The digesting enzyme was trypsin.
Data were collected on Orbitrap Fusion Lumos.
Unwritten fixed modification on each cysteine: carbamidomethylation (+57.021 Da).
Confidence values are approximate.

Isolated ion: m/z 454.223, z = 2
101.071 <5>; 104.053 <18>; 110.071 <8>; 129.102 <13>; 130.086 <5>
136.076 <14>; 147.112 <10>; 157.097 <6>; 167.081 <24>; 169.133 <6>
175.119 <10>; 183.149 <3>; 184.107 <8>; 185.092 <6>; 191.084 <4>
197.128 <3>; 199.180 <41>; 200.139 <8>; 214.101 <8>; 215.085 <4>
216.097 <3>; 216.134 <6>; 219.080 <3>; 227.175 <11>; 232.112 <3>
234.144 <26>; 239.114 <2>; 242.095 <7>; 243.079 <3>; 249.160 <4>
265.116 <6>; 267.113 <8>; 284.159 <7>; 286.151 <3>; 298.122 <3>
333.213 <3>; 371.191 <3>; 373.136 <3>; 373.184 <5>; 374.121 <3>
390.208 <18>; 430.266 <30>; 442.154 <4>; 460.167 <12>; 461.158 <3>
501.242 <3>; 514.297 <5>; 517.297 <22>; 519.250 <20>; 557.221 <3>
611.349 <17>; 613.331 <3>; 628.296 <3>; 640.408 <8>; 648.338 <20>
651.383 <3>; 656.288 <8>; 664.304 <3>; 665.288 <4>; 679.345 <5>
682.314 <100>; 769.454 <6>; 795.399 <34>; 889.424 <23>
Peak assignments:
y1 +K	147.11
y2 +S	234.14
y3 +V	333.21
y4 +P	430.27
y5 +S	517.30
y6 +M	648.34
y1-H2O	129.10
y1-NH3	130.09
y2-H2O	216.13
b2-H2O	242.10
b2-NH3	243.08
b3-H2O	373.14
b3-NH3	374.12
b4-H2O	460.17
b5-H2O	557.22
b6-H2O	656.29
a1	101.07
a2	232.11
internal SPV	284.16
internal SPVS	371.19
imm M	104.05
Putative peptide: QMMSPVSK (confidence 99%)
Modifications: none
Formula: C37H66N10O12S2
Bond coverage: 6 of 7
Order not fixed by the main ion series: Q1-M2